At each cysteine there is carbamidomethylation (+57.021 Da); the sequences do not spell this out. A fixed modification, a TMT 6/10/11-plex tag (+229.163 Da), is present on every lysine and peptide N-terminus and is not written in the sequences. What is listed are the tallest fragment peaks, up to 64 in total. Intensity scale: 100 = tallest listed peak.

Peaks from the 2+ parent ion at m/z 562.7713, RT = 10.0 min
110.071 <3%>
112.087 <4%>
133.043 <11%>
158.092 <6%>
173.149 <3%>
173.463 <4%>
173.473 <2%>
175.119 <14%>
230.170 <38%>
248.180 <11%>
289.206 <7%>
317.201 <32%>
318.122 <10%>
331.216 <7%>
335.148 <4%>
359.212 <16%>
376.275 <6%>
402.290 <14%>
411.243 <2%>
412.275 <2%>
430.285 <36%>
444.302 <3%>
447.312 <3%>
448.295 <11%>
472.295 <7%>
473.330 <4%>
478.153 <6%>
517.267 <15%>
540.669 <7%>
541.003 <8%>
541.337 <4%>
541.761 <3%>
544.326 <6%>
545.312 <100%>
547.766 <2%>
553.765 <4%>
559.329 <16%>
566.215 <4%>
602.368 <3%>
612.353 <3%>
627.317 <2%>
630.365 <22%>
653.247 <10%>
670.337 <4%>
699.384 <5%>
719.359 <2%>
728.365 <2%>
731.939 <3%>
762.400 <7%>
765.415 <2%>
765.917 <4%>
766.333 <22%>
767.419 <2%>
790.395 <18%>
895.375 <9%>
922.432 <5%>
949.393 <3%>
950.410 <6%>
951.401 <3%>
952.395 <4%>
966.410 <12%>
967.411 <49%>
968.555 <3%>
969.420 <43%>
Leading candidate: ELSACCR
Match confidence: 99%
Runners-up: none close
Formula: C41[13C]4H78N13[15N]O15S2; Calculated monoisotopic mass: 1123.5317 Da; Precursor error: -3.2 ppm; Matched intensity: 34%; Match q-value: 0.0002; From protein: Uncharacterized protein (CTHT_0038870, G0S3U3); Residues: 49-55; Neutral mass: 1123.528 Da
Ion assignments: {"112.087": "imm R-NH3", "133.043": "imm C(cam)", "158.092": "y(1)-NH3", "175.119": "y(1)", "230.170": "whole tag", "318.122": "y(2)-NH3", "331.216": "a(1)", "335.148": "y(2)", "359.212": "b(1)", "444.302": "a(2)", "472.295": "b(2)", "478.153": "y(3)-NH3", "553.765": "prec-H2O++", "559.329": "b(3)", "566.215": "y(4)", "602.368": "a(4)", "612.353": "b(4)-H2O", "630.365": "b(4)", "653.247": "y(5)", "762.400": "a(5)", "766.333": "y(6)", "790.395": "b(5)"}

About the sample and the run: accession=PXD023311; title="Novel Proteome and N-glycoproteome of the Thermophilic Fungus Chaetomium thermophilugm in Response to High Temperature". The sample originates from Thermochaetoides thermophila. The protease here was trypsin. Acquired on Q Exactive Plus with HCD.